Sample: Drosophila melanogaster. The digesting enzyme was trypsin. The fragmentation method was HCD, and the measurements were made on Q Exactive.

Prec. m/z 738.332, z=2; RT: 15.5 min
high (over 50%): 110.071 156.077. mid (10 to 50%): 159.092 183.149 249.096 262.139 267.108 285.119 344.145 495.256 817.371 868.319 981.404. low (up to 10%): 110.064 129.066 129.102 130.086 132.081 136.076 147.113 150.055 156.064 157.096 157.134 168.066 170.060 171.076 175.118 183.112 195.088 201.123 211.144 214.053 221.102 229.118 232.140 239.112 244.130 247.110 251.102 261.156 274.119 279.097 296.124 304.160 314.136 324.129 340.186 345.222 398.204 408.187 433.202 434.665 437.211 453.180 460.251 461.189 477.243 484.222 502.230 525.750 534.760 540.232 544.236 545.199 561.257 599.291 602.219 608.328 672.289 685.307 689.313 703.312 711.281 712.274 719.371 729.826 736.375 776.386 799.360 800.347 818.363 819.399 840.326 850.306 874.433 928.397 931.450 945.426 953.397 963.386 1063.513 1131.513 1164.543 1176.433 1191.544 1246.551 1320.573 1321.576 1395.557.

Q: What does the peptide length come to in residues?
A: Number of residues: 12.

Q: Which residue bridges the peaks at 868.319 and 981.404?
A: Difference 113.085, in line with leucine or isoleucine (L/I) (residue mass 113.084).

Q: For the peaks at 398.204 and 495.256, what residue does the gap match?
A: Peak-to-peak difference 97.052; matches proline (P), residue mass 97.053.

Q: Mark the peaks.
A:
* 156.077 = y1
* 285.119 = y2
* 398.204 = y3
* 495.256 = y4
* 874.433 = y7
* 931.450 = y8
* 534.760 = y9++
* 599.291 = y10++
* 279.097 = b2
* 545.199 = b4
* 602.219 = b5
* 868.319 = b7
* 434.665 = b7++
* 981.404 = b8
* 1191.544 = b10
* 1320.573 = b11
* 267.108 = y2-H2O
* 477.243 = y4-H2O
* 719.371 = y6-H2O
* 850.306 = b7-H2O
* 963.386 = b8-H2O
* 251.102 = a2
* 840.326 = a7
* 729.826 = parent-NH3++
* 183.149 = IP-CO internal
* 195.088 = HG internal
* 211.144 = IP internal
* 324.129 = EHG internal
* 340.186 = EIP internal
* 437.211 = GHEI internal
* 461.189 = EHGH internal
* 110.071 = Imm-H
* 136.076 = Imm-Y
* 1321.576 = b11 isotope

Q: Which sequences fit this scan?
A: YDEHGHEIPLEH, confident, 99%

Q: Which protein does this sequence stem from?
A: Larval serum protein 2 (Lsp2, Q24388), residues 531 to 542.

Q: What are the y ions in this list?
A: y1, y2, y3, y4, y7, y8, y9 and y10.

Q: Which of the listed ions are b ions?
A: b2, b4, b5, b7, b8, b10 and b11.